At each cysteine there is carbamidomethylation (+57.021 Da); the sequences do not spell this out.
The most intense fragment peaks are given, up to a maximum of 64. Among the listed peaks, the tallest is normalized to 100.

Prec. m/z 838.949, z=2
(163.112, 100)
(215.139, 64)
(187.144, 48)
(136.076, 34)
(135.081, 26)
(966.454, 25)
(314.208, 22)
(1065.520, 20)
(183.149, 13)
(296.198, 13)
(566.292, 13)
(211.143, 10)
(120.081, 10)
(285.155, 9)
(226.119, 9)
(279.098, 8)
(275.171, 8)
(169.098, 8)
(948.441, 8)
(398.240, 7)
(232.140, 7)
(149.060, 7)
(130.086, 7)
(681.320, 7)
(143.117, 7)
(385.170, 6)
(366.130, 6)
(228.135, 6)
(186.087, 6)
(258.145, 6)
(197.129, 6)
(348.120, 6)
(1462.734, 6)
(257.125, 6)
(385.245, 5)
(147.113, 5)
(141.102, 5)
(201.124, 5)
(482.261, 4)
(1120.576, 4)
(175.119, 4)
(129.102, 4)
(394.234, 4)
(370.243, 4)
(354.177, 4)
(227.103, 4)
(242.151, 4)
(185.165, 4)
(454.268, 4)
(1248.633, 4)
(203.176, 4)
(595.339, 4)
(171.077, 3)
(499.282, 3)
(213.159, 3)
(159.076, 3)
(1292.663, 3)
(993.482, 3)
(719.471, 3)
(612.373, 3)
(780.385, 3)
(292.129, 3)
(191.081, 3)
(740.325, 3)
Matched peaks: 120.081 = imm. F, 129.102 = y1-H2O, 130.086 = y1-NH3, 147.113 = y1, 185.165 = LV-CO internal, 186.087 = AN internal, 187.144 = a2, 197.129 = b2-H2O, 213.159 = LV internal, 215.139 = b2, 228.135 = NL internal, 258.145 = y2-NH3, 275.171 = y2, 285.155 = VAN internal, 292.129 = SGF internal, 296.198 = b3-H2O, 314.208 = b3, 385.245 = b4, 398.240 = LVAN internal, 482.261 = b5-NH3, 499.282 = b5, 566.292 = y5, 595.339 = b6-NH3, 612.373 = b6, 681.320 = y6, 780.385 = y7, 948.441 = y9-H2O, 966.454 = y9, 1065.520 = y10
Interpretation: TLVANLVEGVDSGFQK
Reliability: 0.99
Mods: none
Calculated mass: 1675.8781 Da
Intensity explained: 50%
Bond coverage: 11 of 15
Source protein: Large ribosomal subunit protein uL6 (rplF, Q31L21)
Stretches of unproven order: T1-L2, E8-G9, S12-F14

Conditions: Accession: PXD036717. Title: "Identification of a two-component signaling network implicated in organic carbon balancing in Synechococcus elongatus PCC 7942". The sample was obtained from Synechococcus elongatus PCC 7942 = FACHB-805. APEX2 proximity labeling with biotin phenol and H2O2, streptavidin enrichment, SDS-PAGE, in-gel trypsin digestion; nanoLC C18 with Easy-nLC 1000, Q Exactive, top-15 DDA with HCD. Proteins were subjected to digestion with trypsin. Instrument of acquisition: Q Exactive. Fragment m/z values are singly charged equivalents where a charge could be assigned, and as recorded otherwise.